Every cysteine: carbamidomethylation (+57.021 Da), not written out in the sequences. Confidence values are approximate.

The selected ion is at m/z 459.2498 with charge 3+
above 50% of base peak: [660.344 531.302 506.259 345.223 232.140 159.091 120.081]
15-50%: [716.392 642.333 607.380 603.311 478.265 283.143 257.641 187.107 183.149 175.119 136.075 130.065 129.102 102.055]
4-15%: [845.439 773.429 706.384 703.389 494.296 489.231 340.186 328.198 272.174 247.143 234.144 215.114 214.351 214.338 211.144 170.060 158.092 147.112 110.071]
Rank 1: KVDYPLEWLGR (prob. 99%)
Calculated mass: 1374.7296 Da | Error: -1.5 ppm | Matched intensity: 72% | Backbone bonds with an ion: 7 of 10 | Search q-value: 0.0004 | Neutral mass: 1374.728 Da | Order taken from the database: K1-Y4
Annotated peaks:
- 102.06: immonium E
- 136.08: immonium Y
- 158.09: y1-NH3
- 159.09: immonium W
- 175.12: y1
- 211.14: b2-NH3
- 215.11: y2-NH3
- 232.14: y2
- 257.64: y4-NH3++
- 328.20: y3-NH3
- 340.19: internal-PLE
- 345.22: y3
- 478.27: a4
- 489.23: b4-NH3
- 506.26: b4
- 531.30: y4
- 603.31: b5
- 642.33: y5-H2O
- 660.34: y5
- 716.39: b6
- 773.43: y6
- 845.44: b7

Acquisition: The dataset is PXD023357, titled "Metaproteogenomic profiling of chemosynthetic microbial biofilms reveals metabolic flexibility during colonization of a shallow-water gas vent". Sample conditions: organism: microbial mat metagenome (Epsilon- and Gammaproteobacteria); material: filamentous microbial biofilm; setting: shallow-water marine gas vent, about 3 m depth; extract: total protein, Laemmli buffer and urea, in-gel trypsin digest; method: label-free nanoLC-MS/MS, C18, Q Exactive HF, data-dependent acquisition. Protease for the digest: trypsin.